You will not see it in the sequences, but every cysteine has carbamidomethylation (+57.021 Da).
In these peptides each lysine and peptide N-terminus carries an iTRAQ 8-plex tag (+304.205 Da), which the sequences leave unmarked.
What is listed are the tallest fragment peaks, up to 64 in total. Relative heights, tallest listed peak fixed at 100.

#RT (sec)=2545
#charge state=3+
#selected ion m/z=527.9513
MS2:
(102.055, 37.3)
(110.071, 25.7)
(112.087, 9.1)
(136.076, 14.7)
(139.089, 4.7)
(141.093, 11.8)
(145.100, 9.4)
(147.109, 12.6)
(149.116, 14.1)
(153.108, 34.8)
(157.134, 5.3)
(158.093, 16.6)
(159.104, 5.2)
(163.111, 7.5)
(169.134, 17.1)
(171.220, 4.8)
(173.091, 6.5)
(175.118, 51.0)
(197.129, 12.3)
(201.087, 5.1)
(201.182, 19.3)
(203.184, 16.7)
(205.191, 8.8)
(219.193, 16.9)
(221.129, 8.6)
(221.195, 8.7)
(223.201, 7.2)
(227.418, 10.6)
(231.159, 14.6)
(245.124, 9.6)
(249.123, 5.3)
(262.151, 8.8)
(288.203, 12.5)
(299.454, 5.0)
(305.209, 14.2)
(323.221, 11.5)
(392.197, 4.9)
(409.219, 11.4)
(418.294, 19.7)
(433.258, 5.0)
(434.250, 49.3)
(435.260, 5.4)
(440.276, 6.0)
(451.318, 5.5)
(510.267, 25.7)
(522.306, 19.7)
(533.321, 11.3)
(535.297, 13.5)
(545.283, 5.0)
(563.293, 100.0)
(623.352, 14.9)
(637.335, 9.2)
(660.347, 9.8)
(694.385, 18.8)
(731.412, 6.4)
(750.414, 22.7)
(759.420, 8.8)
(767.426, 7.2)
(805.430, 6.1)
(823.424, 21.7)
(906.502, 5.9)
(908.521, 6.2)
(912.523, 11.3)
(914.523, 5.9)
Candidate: EEPVEALTFSR
Estimated probability: 0.99
Elemental formula: C63[13C]7H112N17[15N]O23
Mass error: -2.0 ppm
Intensity explained: 52%
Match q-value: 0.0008
Residues whose order the peaks leave open: none
Fragment ions: 175.118 [y1]; 262.151 [y2]; 409.219 [y3]; 510.267 [y4]; 623.352 [y5]; 694.385 [y6]; 823.424 [y7]; 434.250 [b1]; 563.293 [b2]; 660.347 [b3]; 759.420 [b4]; 158.093 [y1-17]; 245.124 [y2-17]; 392.197 [y3-17]; 805.430 [y7-18]; 545.283 [b2-18]; 535.297 [a2]; 169.134 [int. PV-28]; 173.091 [int. EA-28]; 197.129 [int. PV]; 201.087 [int. EA]; 221.129 [int. TF-28]; 249.123 [int. TF]; 102.055 [immonium E]; 112.087 [immonium R-17]

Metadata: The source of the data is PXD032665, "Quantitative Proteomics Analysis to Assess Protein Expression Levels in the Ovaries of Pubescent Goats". The sample comes from Capra hircus. Experimental condition: strain: Anhui white goat; material: ovary; itraq mix: prepubertal and pubertal ovaries. Digest: trypsin. Recorded on Q Exactive HF.